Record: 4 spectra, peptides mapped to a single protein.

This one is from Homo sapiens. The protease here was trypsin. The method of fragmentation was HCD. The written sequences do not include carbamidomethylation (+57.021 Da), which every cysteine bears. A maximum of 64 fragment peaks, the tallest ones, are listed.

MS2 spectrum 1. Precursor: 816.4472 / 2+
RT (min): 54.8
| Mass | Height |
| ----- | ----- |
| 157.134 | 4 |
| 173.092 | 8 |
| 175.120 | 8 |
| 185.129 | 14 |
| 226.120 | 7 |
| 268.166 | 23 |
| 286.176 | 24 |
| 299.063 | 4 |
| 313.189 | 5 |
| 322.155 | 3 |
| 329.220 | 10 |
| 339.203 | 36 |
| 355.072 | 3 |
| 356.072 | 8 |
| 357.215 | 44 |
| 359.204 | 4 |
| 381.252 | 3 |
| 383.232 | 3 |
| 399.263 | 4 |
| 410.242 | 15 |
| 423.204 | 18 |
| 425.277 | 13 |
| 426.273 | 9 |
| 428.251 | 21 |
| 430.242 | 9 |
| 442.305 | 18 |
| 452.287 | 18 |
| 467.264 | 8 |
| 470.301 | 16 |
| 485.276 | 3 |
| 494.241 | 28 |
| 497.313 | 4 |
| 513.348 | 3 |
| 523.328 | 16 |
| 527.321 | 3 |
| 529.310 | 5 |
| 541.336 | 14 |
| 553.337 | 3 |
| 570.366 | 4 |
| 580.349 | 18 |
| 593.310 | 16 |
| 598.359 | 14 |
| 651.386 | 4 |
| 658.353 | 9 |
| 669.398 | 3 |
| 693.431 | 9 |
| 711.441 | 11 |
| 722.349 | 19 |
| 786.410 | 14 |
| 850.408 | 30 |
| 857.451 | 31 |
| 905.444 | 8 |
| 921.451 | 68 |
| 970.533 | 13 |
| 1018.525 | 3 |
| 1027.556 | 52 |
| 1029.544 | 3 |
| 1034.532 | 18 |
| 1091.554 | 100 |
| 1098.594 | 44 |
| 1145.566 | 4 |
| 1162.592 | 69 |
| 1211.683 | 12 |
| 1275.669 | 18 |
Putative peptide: LATALAGLAQEVATM(+15.99)R
Confidence in the match: 0.99
What each peak is: y1 (175.12) | y2 (322.16) | y3 (423.20) | y4 (494.24) | y5 (593.31) | y6 (722.35) | y7 (850.41) | y8 (921.45) | y9 (1034.53) | y10 (1091.55) | y11 (1162.59) | y12 (1275.67) | b2 (185.13) | b3 (286.18) | b4 (357.22) | b5 (470.30) | b6 (541.34) | b7 (598.36) | b8 (711.44) | y3-CH4SO (359.20) | y4-CH4SO (430.24) | y5-CH4SO (529.31) | y6-CH4SO (658.35) | y7-CH4SO (786.41) | y8-CH4SO (857.45) | y9-CH4SO (970.53) | y10-CH4SO (1027.56) | y11-CH4SO (1098.59) | y11-NH3 (1145.57) | y12-CH4SO (1211.68) | b3-H2O (268.17) | b4-H2O (339.20) | b5-H2O (452.29) | b6-H2O (523.33) | b7-H2O (580.35) | b8-H2O (693.43) | a2 (157.13) | a4 (329.22) | a5 (442.31) | a7 (570.37) | internal-AT (173.09) | internal-LAQ (313.19)

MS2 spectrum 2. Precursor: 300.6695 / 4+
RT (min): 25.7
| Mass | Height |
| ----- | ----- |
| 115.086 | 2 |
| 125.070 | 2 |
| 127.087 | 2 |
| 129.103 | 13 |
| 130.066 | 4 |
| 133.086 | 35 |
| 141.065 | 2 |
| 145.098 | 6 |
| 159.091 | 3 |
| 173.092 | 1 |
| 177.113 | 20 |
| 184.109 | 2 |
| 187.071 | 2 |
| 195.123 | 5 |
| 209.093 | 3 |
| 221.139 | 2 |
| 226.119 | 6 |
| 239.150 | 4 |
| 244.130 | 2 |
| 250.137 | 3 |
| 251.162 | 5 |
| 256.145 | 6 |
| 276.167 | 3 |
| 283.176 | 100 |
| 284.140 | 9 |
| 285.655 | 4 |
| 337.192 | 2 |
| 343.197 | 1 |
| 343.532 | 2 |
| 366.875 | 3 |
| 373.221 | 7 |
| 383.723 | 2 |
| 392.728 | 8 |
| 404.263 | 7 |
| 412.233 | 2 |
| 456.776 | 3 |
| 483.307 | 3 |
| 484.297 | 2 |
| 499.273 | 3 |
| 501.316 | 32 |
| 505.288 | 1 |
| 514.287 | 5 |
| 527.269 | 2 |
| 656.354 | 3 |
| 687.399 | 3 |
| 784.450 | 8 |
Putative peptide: TADKPWPTRK
Confidence in the match: 0.99
What each peak is: y3 (404.26) | y4 (501.32) | y4++ (251.16) | y5 (687.40) | y6 (784.45) | y6++ (392.73) | y7++ (456.78) | y8++ (514.29) | y8+++ (343.20) | y9+++ (366.88) | b2 (173.09) | y1-H2O (129.10) | y4-H2O (483.31) | y6-H2O++ (383.72) | y8-H2O++ (505.29) | a2 (145.10) | internal-KPW (412.23) | imm. W (159.09) | y8+++ isotope (343.53)

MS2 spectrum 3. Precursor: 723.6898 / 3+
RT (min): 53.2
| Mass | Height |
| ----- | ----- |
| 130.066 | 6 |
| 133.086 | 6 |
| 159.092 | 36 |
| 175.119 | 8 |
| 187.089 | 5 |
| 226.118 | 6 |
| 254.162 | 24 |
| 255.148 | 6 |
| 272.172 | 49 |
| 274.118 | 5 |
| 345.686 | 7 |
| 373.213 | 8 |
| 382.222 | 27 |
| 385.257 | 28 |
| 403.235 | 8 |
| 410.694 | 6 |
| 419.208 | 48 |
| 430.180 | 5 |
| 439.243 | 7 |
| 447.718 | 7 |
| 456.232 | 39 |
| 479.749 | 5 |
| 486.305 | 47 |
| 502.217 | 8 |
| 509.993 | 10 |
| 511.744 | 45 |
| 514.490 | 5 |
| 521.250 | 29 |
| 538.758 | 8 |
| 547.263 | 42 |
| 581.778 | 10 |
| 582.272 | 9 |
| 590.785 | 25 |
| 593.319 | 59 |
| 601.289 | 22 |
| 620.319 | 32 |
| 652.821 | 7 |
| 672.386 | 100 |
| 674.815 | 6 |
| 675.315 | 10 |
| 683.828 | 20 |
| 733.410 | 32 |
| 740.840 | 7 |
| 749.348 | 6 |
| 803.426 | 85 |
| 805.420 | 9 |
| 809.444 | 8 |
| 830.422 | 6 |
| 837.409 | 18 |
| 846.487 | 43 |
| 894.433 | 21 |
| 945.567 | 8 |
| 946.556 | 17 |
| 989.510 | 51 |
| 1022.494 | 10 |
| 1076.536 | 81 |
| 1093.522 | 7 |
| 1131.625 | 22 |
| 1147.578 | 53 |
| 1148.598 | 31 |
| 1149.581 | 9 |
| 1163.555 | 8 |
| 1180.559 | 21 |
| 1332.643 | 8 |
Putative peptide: RPQGPGPM(+15.99)GQASWMWTLPR
Confidence in the match: 0.99
What each peak is: y1 (175.12) | y2 (272.17) | y3 (385.26) | y4 (486.31) | y5 (672.39) | y6 (803.43) | y7 (989.51) | y8 (1076.54) | y9 (1147.58) | y11 (1332.64) | b2 (254.16) | b3 (382.22) | b4 (439.24) | b6 (593.32) | b7++ (345.69) | b8 (837.41) | b8++ (419.21) | b9 (894.43) | b9++ (447.72) | b10 (1022.49) | b10++ (511.74) | b11 (1093.52) | b11++ (547.26) | b12 (1180.56) | b12++ (590.79) | b13++ (683.83) | b14++ (749.35) | y2-NH3 (255.15) | b8-NH3++ (410.69) | b11-NH3++ (538.76) | b12-H2O++ (581.78) | b12-NH3++ (582.27) | b13-H2O++ (674.82) | b13-NH3++ (675.32) | b14-NH3++ (740.84) | internal-PQ (226.12) | internal-SW (274.12) | internal-PM(+15.99)GQ (430.18) | imm. W (159.09)

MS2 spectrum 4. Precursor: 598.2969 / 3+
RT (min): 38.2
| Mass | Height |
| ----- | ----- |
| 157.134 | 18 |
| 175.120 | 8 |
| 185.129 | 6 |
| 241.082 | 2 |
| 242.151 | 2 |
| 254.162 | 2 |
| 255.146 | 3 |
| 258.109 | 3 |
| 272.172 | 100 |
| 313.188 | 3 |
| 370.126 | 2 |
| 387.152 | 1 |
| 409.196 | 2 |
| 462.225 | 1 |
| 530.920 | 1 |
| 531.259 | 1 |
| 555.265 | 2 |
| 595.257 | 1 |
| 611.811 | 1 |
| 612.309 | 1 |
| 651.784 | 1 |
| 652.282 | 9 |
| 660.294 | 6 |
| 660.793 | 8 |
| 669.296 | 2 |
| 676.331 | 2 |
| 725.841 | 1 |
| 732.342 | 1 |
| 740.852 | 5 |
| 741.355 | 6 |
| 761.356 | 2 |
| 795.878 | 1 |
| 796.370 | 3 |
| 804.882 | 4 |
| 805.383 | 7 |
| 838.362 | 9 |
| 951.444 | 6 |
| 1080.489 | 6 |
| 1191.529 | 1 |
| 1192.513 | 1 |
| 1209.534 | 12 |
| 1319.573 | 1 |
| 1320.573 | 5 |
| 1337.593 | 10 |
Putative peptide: ALQEELWGGEHRDPR
Confidence in the match: 0.99
What each peak is: y1 (175.12) | y2 (272.17) | y8++ (462.23) | y9++ (555.27) | y10++ (611.81) | y11++ (676.33) | y12++ (740.85) | y13++ (804.88) | b2 (185.13) | b3 (313.19) | b13++ (761.36) | y2-H2O (254.16) | y2-NH3 (255.15) | y12-NH3++ (732.34) | y13-H2O++ (795.88) | y13-NH3++ (796.37) | a2 (157.13) | internal-LQ (242.15) | internal-QE (258.11) | internal-QEE (387.15) | internal-HRD (409.20) | y10++ isotope (612.31) | y12++ isotope (741.36) | y13++ isotope (805.38)

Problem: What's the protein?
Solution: Protein KRBA1 (KRBA1, A5PL33).

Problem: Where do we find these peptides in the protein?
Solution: TADKPWPTRK (157-166), LATALAGLAQEVATMR (817-832), RPQGPGPMGQASWMWTLPR (841-859), ALQEELWGGEHRDPR (1012-1026).

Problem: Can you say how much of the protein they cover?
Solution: The peptides include 60 of the 1030 residues of the protein (6%).